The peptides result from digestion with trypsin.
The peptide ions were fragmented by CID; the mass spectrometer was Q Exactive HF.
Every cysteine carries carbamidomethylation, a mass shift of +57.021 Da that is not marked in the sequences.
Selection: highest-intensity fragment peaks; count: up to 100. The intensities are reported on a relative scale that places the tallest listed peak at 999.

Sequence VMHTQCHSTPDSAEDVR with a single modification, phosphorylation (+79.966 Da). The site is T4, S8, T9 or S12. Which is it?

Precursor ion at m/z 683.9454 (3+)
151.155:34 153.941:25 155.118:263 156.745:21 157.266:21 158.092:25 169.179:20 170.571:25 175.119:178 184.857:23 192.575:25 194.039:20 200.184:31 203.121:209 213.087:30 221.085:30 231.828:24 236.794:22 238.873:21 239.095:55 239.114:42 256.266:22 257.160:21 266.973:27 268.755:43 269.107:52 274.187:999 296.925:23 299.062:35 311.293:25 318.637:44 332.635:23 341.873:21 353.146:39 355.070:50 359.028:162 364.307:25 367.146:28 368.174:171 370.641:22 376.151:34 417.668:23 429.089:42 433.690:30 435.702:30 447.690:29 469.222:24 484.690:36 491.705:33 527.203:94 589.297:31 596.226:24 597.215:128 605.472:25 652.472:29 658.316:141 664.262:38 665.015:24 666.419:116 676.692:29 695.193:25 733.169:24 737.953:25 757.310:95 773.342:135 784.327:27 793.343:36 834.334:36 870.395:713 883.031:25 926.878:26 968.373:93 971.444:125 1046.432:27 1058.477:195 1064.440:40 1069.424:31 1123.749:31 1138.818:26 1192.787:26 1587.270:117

Compatible with y8++ at 484.690 and y8+ at 968.373: S12. Not compatible: T9. When tested against y8++ at 484.690, y8+ at 968.373 and y9+ at 1069.424, the placement at S12 holds and the placement at S8 does not. Ion(s) y8++ at 484.690, b6+ at 757.310 and y8+ at 968.373: match for S12, no match for T4. Localized to S12: VMHTQCHSTPDS(ph)AEDVR.

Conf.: near certain
Peak identities: y1+ = 175.12; y2+ = 274.19; y5+ = 589.30; y8+ = 968.37; y8++ = 484.69; y9+ = 1069.42; b3+ = 368.17; b4+ = 469.22; b6+ = 757.31; b7++ = 447.69; y1-NH3+ = 158.09; y2-NH3+ = 257.16; y6-H3PO4+ = 658.32; y7-H3PO4+ = 773.34; y8-H3PO4+ = 870.40; y8-H3PO4++ = 435.70; y9-H3PO4+ = 971.44; y10-H3PO4+ = 1058.48; y16-H3PO4++ = 926.88; b9-H2O+ = 1064.44; a2+ = 203.12; internal PD = 213.09; internal HT = 239.11; internal MH = 269.11; internal HTQC = 527.20; internal PDS(ph)AED = 695.19